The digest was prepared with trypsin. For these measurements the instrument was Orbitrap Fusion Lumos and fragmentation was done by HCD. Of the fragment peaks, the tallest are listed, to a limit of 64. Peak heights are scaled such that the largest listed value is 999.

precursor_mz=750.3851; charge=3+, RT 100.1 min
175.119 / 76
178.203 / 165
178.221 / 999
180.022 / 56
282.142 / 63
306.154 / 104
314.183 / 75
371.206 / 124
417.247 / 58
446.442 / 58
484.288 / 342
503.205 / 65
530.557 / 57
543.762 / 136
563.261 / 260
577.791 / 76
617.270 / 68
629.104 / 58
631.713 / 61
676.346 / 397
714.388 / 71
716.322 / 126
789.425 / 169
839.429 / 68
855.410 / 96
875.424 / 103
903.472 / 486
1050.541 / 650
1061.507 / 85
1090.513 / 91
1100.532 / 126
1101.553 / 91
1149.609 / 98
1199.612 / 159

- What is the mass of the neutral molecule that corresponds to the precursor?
  M = (m/z − 1.00728) × 3 = 2248.133 Da.

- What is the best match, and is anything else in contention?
  AGK(+114.04)IPEEFNVFNLIQEMR
Estimated confidence: very strong

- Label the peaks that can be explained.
  175.119 y1, 371.206 b3, 484.288 b4, 563.261 y4, 676.346 y5, 716.322 int. PEEFNV, 789.425 y6, 839.429 b7, 903.472 y7, 1050.541 y8, 1100.532 b9, 1149.609 y9, 1199.612 b10

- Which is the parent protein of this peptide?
  Tyrosine-protein phosphatase non-receptor type 12 (PTPN12, Q05209), residues 253 to 270.